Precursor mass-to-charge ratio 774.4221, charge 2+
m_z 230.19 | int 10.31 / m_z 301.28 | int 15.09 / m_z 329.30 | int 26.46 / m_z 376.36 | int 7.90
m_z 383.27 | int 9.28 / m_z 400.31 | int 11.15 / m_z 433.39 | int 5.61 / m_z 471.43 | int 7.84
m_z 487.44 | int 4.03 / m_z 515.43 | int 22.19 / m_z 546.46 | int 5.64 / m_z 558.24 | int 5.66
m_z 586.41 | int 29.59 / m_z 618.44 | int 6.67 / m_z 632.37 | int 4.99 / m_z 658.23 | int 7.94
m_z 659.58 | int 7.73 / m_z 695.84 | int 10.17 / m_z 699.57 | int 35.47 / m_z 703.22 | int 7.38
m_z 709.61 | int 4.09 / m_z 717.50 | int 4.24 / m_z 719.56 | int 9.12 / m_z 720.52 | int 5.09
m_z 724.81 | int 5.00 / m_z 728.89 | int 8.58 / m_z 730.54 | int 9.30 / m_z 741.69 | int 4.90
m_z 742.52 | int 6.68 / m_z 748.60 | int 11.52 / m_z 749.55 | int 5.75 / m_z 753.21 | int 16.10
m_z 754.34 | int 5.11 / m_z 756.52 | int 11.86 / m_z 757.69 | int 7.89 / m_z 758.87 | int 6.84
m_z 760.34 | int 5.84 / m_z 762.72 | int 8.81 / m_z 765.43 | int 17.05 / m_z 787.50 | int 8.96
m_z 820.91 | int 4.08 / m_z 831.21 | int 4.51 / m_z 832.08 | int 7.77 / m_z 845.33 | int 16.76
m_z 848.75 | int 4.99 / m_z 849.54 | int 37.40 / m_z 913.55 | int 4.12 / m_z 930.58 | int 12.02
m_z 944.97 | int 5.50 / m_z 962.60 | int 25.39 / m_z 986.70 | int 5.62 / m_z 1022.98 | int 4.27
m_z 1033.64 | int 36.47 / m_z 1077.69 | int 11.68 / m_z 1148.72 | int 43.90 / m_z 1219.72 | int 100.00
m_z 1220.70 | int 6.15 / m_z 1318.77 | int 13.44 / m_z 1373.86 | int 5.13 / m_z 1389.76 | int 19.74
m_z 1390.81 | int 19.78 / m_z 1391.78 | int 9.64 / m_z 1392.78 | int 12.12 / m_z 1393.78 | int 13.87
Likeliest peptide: (+229.16)-VWAIAC(+57.02)FAPQR (confidence 0.99)
Chemical formula: C69[13C]4H111N18[15N]O16S
Theoretical neutral mass: 1546.8281 Da
Mass error: +1.0 ppm
Explained intensity: 57%
Cleavages seen: 8 of 10
Organism: Homo sapiens
Precursor neutral mass: 1546.830 Da
Order taken from the database: A5-C6, P9-Q10
Interpreted peaks:
- 301.28: a1
- 329.30: b1
- 383.27: y3-NH3
- 400.31: y3
- 471.43: y4
- 487.44: a2
- 515.43: b2
- 586.41: b3
- 618.44: y5
- 699.57: b4
- 742.52: a5
- 765.43: precursor-H2O++
- 849.54: y7
- 913.55: b6-NH3
- 930.58: b6
- 962.60: y8
- 1033.64: y9
- 1077.69: b7
- 1148.72: b8
- 1219.72: y10
- 1220.70: y10 isotope
- 1373.86: b10

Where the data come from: Taxon: Homo sapiens. The sample: run type: fraction series; strain: Jurkat; material: cells; health: T-cell acute lymphoblastic leukemia cell line; time: 4 hours; tmt channels: vehicle (DMSO) x3, ALV1 1 µM, ALV2 1 µM; fraction: 20. Protease for the digest: trypsin. The mass spectrometer used was Orbitrap Fusion Lumos, with CID as the fragmentation method. The fragment scans are low resolution (about ±0.5 m/z).